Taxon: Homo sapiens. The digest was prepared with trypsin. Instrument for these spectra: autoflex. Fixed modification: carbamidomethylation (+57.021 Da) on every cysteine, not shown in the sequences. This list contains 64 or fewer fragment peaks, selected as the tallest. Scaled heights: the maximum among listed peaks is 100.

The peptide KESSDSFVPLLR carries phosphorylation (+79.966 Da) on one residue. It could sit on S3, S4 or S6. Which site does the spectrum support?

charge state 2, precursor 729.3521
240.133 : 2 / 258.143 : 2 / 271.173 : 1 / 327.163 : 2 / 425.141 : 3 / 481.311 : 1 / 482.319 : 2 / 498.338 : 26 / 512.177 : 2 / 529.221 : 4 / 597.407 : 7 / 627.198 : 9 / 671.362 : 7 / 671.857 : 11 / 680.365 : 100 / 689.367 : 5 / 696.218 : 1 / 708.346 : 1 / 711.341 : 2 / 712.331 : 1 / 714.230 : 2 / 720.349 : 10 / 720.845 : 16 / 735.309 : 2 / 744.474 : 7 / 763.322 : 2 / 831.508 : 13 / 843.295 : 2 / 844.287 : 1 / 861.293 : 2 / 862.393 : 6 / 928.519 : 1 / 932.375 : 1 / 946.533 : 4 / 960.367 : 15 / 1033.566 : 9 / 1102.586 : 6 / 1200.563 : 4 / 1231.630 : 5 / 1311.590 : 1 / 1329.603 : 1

What is seen for b3+ at 425.141 and y9+ at 1033.566 fits S3 and does not fit S4. When tested against b5+ at 627.198, y7+ at 831.508 and y9+ at 1033.566, the placement at S3 holds and the placement at S6 does not. Modified at S3: KES(ph)SDSFVPLLR.

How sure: firm
Peaks accounted for:
498.338	y4+
597.407	y5+ +V
744.474	y6+ +F
831.508	y7+ +S
946.533	y8+ +D
1033.566	y9+ +S
1200.563	y10+ +S(ph)
1329.603	y11+ +E
258.143	b2+ +KE
425.141	b3+ +S(ph)
512.177	b4+ +S
627.198	b5+ +D
714.230	b6+ +S
861.293	b7+ +F
960.367	b8+ +V
529.221	b9++ +P
271.173	y2-NH3+
481.311	y4-NH3+
928.519	y8-H2O+
1102.586	y10-H3PO4+
1231.630	y11-H3PO4+
1311.590	y11-H2O+
240.133	b2-H2O+
327.163	b3-H3PO4+
696.218	b6-H2O+
763.322	b7-H3PO4+
843.295	b7-H2O+
844.287	b7-NH3+
862.393	b8-H3PO4+
932.375	a8+
680.365	precursor-H3PO4++
720.349	precursor-H2O++
720.845	precursor-NH3++